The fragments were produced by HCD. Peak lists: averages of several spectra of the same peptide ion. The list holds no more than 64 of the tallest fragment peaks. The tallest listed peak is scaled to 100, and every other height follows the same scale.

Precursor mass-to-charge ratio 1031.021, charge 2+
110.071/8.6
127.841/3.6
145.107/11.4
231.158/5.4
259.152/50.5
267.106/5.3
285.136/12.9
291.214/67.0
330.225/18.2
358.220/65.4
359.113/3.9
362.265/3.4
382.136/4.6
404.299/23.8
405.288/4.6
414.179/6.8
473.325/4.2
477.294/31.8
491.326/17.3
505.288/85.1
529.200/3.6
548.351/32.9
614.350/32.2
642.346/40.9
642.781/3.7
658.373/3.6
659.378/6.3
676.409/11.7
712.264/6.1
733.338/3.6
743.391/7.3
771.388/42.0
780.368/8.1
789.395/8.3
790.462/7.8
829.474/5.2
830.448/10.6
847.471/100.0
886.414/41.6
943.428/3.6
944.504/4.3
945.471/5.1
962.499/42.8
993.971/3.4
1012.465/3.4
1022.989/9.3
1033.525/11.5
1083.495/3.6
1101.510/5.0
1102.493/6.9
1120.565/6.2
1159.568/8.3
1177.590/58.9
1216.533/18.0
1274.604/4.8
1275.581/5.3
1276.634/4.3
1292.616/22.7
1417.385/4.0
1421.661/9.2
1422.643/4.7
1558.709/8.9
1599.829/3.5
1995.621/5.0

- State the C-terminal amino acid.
  It is lysine (K).

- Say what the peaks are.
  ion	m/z
y1	291.214
y2	404.299
y3	491.326
y4	548.351
y5	676.409
y7	847.471
b1	259.152
b2	358.220
b3	505.288
b4	642.346
b5	771.388
y3-H2O	473.325
y5-NH3	659.378
y7-NH3	830.448
b8-NH3	1012.465
b9-NH3	1083.495
a1	231.158
a2	330.225
a3	477.294
a4	614.350
a5	743.391
int HE	267.106
int FH	285.136
int FHE	414.179
imm H	110.071
cleaved tag	145.107

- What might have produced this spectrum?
  1. (itraq4)-NVFHENGSANGNQGSLK(itraq4): very strong

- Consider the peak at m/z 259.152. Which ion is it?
  That peak, m/z 259.152, is b1: the first residue (N), charge 1+.

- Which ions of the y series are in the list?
  y1, y2, y3, y4, y5 and y7.

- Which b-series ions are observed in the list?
  b1, b2, b3, b4 and b5.